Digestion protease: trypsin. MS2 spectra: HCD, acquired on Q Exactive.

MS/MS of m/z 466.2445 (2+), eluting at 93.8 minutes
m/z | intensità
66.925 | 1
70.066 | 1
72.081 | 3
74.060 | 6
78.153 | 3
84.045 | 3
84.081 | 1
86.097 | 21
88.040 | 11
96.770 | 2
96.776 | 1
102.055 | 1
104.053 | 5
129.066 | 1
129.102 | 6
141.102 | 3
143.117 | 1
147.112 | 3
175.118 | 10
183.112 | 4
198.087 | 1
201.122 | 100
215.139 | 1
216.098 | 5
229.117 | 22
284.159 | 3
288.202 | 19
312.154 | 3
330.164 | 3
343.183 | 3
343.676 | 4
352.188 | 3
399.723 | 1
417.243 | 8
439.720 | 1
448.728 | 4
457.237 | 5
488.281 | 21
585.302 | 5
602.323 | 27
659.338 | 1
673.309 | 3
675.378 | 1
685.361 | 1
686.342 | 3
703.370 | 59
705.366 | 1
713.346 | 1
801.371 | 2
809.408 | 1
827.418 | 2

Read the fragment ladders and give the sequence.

A neutral mass of 930.474 Da follows from the precursor at m/z 466.2445 with charge 2+.

From a start of water plus a proton (19.018), the y ions read from the C-terminal end:
y1 175.118: +156.100 = R
y2 288.202: +113.084 = L/I
y3 417.243: +129.041 = E
y4 488.281: +71.038 = A
y5 602.323: +114.042 = N
y6 703.370: +101.047 = T
Difference between MH+ and the last y ion: 228.11 = a mass that would fit D + L/I, or E + V, or M + P

Take a proton (1.007) as the start and read the b series from the N-terminus:
b2 229.117: +228.110 = a mass that would fit D + L/I, or E + V, or M + P
b3 330.164: +101.047 = T

These singly charged ions give only part of the sequence: <228.110>TNAELR. L = Leu or Ile.

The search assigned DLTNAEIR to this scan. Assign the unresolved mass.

DL accounts for the 228.110 gap (calc. 228.111).
Calculated mass 930.477 Da; observed 930.474 Da.

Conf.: 0.99
Labelled peaks:
201.122: a2
703.370: y6
602.323: y5
229.117: b2
86.097: Imm-L/I
488.281: y4
288.202: y2
88.040: a1
175.118: y1
417.243: y3
74.060: Imm-T
585.302: y5-NH3
216.098: internal TN
457.237: p-H2O++
343.676: y6-NH3++
686.342: y6-NH3
330.164: b3
84.045: Imm-E-H2O
312.154: b3-H2O
343.183: y6-H2O++
352.188: y6++
198.087: internal TN-H2O
685.361: y6-H2O
102.055: Imm-E
399.723: y7-H2O++
215.139: internal LT